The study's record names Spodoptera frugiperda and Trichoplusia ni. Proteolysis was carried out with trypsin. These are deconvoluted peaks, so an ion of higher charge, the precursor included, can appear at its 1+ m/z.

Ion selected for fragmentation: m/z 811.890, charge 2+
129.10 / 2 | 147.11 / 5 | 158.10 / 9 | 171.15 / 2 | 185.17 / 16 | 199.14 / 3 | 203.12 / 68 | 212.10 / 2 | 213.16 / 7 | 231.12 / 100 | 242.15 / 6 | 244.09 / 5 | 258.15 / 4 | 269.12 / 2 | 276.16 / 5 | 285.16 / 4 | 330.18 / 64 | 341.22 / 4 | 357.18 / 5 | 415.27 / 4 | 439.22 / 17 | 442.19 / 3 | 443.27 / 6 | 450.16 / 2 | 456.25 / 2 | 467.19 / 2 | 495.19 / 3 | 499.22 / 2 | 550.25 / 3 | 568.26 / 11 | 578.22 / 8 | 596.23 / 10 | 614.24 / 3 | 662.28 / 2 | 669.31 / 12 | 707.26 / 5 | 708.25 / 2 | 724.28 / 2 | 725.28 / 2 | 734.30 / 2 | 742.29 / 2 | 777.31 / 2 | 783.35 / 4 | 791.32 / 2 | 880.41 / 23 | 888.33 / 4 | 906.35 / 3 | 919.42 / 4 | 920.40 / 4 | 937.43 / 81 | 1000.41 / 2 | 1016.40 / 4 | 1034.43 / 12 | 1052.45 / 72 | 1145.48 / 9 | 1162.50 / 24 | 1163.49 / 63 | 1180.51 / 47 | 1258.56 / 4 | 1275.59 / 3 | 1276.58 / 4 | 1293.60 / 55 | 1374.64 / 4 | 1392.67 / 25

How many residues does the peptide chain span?
14 amino acid residues.

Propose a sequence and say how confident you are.
MVVIQDGPNTEYEK
Estimated confidence: 0.99

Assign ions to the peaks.
| m/z | ion |
|---|---|
| 129.10 | y1-H2O |
| 147.11 | y1 |
| 171.15 | int(VV-CO) |
| 185.17 | int(VI-CO) |
| 199.14 | int(VV) |
| 203.12 | a2 |
| 212.10 | int(PN) |
| 213.16 | int(VI) |
| 231.12 | b2 |
| 242.15 | int(IQ) |
| 244.09 | int(QD) |
| 258.15 | y2-H2O |
| 269.12 | int(GPN) |
| 276.16 | y2 |
| 330.18 | b3 |
| 341.22 | int(VIQ) |
| 357.18 | int(IQD) |
| 415.27 | a4 |
| 439.22 | y3 |
| 442.19 | int(PNTE) |
| 443.27 | b4 |
| 456.25 | int(VIQD) |
| 550.25 | y4-H2O |
| 568.26 | y4 |
| 669.31 | y5 |
| 734.30 | int(PNTEYE) |
| 783.35 | y6 |
| 880.41 | y7 |
| 919.42 | y8-H2O |
| 920.40 | y8-NH3 |
| 937.43 | y8 |
| 1052.45 | y9 |
| 1162.50 | y10-H2O |
| 1163.49 | y10-NH3 |
| 1180.51 | y10 |
| 1275.59 | y11-H2O |
| 1276.58 | y11-NH3 |
| 1293.60 | y11 |
| 1392.67 | y12 |

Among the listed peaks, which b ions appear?
b2, b3 and b4.

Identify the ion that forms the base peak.
The signal at m/z 231.12 is annotated b2: the first 2 residues (MV), charge 1+.

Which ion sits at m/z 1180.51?
The ion observed at m/z 1180.51 is y10. It represents the last 10 residues (QDGPNTEYEK), charge 1+.

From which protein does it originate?
Far upstream element-binding protein 3 isoform X1 (LOC118277075, A0A9R0ERN0, Spodoptera frugiperda), residues 253 to 266; the same sequence is also encoded elsewhere (other genes: 1).